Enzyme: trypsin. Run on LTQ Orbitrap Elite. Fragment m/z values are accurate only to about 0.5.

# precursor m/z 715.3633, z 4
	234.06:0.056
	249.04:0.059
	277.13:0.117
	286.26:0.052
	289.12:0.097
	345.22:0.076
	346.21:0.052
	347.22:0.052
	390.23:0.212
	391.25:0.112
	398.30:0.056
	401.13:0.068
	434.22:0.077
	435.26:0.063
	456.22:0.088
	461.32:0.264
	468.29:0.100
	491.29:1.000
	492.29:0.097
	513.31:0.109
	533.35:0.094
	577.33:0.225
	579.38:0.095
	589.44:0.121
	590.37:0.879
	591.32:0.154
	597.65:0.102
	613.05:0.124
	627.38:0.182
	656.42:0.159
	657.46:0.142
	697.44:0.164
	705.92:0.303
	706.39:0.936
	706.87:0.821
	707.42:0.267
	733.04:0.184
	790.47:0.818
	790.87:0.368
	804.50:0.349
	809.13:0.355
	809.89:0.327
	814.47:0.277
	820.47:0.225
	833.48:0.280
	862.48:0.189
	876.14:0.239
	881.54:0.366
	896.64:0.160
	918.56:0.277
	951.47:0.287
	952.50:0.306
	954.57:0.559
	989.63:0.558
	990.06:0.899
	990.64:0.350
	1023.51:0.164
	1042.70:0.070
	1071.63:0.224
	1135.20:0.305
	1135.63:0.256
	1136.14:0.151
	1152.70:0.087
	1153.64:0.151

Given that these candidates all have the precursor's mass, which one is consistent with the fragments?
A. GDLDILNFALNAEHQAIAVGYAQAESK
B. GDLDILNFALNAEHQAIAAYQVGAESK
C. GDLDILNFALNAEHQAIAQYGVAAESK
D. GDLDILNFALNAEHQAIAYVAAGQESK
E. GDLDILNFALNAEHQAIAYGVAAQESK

B - GDLDILNFALNAEHQAIAAYQVGAESK.

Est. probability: 99%
Annotation:
y5: 491.29
y6: 590.37
y20^3+: 706.87
b19^2+: 989.63
y8: 881.54
y9: 952.50
b21^2+: 1135.20
b17^2+: 918.56
y23^3+: 820.47
b6: 627.38
y10: 1023.51
y6 isotope: 591.32
y5 isotope: 492.29
y4: 434.22
y3-H2O: 345.22
b4: 401.13
y2: 234.06
b3: 286.26